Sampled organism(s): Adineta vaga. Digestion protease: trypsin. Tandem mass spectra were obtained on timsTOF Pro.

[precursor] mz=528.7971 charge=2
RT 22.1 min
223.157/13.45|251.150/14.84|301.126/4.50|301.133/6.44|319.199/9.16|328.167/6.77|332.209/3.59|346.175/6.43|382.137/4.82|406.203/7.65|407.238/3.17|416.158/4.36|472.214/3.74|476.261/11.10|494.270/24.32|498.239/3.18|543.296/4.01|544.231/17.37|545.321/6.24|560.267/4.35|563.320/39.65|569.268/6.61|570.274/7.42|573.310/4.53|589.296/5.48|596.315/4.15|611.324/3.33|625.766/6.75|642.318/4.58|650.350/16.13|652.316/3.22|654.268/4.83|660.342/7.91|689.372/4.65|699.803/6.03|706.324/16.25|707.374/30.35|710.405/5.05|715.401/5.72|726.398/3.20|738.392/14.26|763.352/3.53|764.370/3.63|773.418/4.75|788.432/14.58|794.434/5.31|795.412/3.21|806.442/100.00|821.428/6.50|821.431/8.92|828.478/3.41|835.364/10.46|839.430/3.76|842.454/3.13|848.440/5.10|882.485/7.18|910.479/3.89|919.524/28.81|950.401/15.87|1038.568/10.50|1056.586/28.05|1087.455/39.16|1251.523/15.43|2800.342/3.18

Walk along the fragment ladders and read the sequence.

The 2+ precursor at m/z 528.7971 corresponds to a neutral mass of 1055.580 Da.

y ions: C-terminus first, starting mass water plus a proton (19.018):
y? 319.199: +300.181 = a gap (residues unknown)
y? 563.320: +244.121 = perhaps F + P, or L/I + M (order unknown)
y? 650.350: +87.030 = S
y? 707.374: +57.024 = G
y? 806.442: +99.068 = V
y? 919.524: +113.082 = L/I
From the end of the y ladder to the whole peptide (MH+): 137.06 = H

With a proton (1.007) as the starting point, the b ladder from the N-terminus reads:
b2 251.150: +250.143 = perhaps H + L/I (order unknown)
b? 407.238: +156.088 = perhaps R, or G + V (order unknown)
b? 494.270: +87.032 = S
b? 738.392: +244.122 = perhaps F + P, or L/I + M (order unknown)
b? 839.430: +101.038 = T
b? 910.479: +71.049 = A
Delta mass, final b ion to full peptide (MH+ minus water): 128.10 = K

So far the sequence reads HLVGS(244.122 Da)TAK, with masses in place of the unread parts. I and L are not distinguished.

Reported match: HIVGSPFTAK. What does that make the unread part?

244.122: PF, 244.121 by calculation
Peptide mass: 1055.576 Da (calculated).

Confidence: 0.99
Fragment annotation: y8 at 806.442; y5 at 563.320; y7 at 707.374; y9 at 919.524; parent at 1056.586; b5 at 494.270; y6 at 650.350; b2 at 251.150; y8-H2O at 788.432; b7 at 738.392; a2 at 223.157; b5-H2O at 476.261; y3 at 319.199; b8-H2O at 821.431; a9 at 882.485; internal-PFT-H2O at 328.167; internal-PFT at 346.175; y7-H2O at 689.372; b6-H2O at 573.310; b9 at 910.479; b8 at 839.430; b3-H2O at 332.209; b4 at 407.238
Probably mixed in: ALFYHDEHYGSSR, charge 3, m/z 527.91; its peaks: y4 at 406.203; y5 at 569.268; y6 at 706.324; y7 at 835.364; y8 at 950.401; y9 at 1087.455